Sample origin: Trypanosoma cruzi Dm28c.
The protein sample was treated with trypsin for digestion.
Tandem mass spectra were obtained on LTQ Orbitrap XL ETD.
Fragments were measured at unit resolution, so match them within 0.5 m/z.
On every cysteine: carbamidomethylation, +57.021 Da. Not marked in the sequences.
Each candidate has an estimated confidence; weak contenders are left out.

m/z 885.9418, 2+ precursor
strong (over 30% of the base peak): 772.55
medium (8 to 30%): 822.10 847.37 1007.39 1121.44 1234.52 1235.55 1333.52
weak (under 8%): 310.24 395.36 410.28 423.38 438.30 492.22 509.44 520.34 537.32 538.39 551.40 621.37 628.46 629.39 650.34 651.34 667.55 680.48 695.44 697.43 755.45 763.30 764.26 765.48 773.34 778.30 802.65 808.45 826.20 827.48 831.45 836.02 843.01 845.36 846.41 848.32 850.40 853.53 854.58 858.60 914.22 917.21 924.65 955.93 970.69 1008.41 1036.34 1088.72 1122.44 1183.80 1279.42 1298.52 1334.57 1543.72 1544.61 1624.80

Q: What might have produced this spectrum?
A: GAVPIVINCPEEMDVK
Confidence in the match: firm

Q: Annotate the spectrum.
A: [(492.22, "y4"), (847.37, "y7"), (1007.39, "y8"), (1121.44, "y9"), (1234.52, "y10"), (1333.52, "y11"), (1543.72, "y13"), (772.55, "y13 2+"), (822.10, "y14 2+"), (438.30, "b5"), (537.32, "b6"), (650.34, "b7"), (538.39, "b6 M+1"), (848.32, "y7 M+1"), (1008.41, "y8 M+1"), (1122.44, "y9 M+1"), (1235.55, "y10 M+1"), (1334.57, "y11 M+1"), (1544.61, "y13 M+1")]

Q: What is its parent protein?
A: Retrotransposon hot spot (RHS) protein (TCDM_11283, V5B5A2), residues 610 to 625.

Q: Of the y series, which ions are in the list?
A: y4, y7, y8, y9, y10, y11, y13 and y14.

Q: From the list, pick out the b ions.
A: b5, b6 and b7.